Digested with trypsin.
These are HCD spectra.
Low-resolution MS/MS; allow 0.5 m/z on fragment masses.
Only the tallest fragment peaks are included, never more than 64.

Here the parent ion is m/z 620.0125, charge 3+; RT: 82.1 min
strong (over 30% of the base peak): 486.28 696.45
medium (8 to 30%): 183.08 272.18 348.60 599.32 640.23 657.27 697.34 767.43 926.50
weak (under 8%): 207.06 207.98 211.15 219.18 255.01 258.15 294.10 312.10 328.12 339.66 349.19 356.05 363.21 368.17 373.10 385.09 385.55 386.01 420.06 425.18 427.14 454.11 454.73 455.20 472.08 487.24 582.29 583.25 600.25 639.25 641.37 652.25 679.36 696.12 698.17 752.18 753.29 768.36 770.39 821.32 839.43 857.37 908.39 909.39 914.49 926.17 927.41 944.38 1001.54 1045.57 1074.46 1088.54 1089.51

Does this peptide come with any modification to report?
No, nothing to report.

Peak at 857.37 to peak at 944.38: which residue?
Spacing 87.01 -> serine (S), residue mass 87.03.

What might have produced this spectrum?
QPFVQGLSSFAPITLPR (99%)

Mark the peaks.
y2 272.18 | y6^2 348.60 | y3-NH3 368.17 | b3 373.10 | b4-NH3 455.20 | y4 486.28 | y4 M+1 487.24 | y5 599.32 | b6-H2O 639.25 | b6-NH3 640.23 | b6-NH3 M+1 641.37 | b6 657.27 | y6-NH3 679.36 | y6 696.45 | y6 M+1 697.34 | y7 767.43 | y7 M+1 768.36 | b7 770.39 | b8-H2O 839.43 | b8 857.37 | y8 914.49 | b9-H2O 926.50 | b9 944.38 | y9 1001.54 | y10 1088.54 | y10 M+1 1089.51

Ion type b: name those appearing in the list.
b3, b6, b7, b8 and b9.

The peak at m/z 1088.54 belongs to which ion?
The peak at m/z 1088.54 comes from y10, that is, the last 10 residues (SSFAPITLPR), charge 1+.

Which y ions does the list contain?
y2, y4, y5, y6, y7, y8, y9 and y10.

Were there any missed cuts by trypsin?
The peptide contains none.